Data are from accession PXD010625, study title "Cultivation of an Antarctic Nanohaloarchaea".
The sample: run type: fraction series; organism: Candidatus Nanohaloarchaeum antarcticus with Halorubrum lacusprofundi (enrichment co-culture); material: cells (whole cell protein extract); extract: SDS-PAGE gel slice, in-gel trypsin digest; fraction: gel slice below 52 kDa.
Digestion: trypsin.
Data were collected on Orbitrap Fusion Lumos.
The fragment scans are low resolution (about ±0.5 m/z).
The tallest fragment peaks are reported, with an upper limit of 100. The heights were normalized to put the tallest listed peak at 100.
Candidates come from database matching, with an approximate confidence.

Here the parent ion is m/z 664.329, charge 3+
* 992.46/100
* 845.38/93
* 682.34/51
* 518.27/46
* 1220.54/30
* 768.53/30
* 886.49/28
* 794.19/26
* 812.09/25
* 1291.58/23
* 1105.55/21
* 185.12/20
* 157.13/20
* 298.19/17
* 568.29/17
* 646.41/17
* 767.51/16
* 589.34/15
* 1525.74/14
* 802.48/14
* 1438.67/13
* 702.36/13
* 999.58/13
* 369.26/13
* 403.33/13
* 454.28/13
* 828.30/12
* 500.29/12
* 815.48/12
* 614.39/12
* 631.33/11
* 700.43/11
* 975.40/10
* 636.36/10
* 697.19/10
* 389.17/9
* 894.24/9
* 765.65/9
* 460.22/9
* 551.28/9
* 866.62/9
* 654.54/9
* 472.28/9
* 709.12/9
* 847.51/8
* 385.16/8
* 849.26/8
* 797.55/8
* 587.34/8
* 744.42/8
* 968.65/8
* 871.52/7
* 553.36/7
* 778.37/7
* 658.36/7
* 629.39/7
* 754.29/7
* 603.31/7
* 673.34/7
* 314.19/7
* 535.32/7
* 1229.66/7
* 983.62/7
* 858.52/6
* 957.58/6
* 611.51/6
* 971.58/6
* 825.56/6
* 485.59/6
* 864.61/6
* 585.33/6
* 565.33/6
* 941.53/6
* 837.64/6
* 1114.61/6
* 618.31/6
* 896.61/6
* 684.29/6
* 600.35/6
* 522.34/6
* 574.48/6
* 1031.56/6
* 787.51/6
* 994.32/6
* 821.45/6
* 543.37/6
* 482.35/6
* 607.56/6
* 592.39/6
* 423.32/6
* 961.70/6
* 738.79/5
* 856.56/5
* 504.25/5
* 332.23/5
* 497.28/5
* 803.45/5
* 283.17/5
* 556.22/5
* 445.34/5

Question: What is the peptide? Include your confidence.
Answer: {"AIIAPSFADIFYNNC[Carbamidomethyl]FK": "99%"}

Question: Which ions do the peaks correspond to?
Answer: 992.46 y7 | 845.38 y6 | 682.34 y5 | 1220.54 y9 | 886.49 b9 | 812.09 y13^2+ | 1291.58 y10 | 1105.55 y8 | 185.12 b2 | 157.13 a2 | 298.19 b3 | 568.29 y4 | 646.41 y10^2+ or b12-H2O^2+ | 1525.74 y12 | 1438.67 y11 | 999.58 b10 | 369.26 b4 | 454.28 y3 | 828.30 y6-NH3 | 500.29 b10^2+ | 700.43 b7 | 975.40 y7-NH3 | 551.28 y4-NH3 | 847.51 y14^2+ | 535.32 b6-H2O | 423.32 y6^2+

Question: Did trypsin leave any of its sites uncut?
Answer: No, none.

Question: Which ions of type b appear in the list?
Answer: b2, b3, b4, b7, b9 and b10.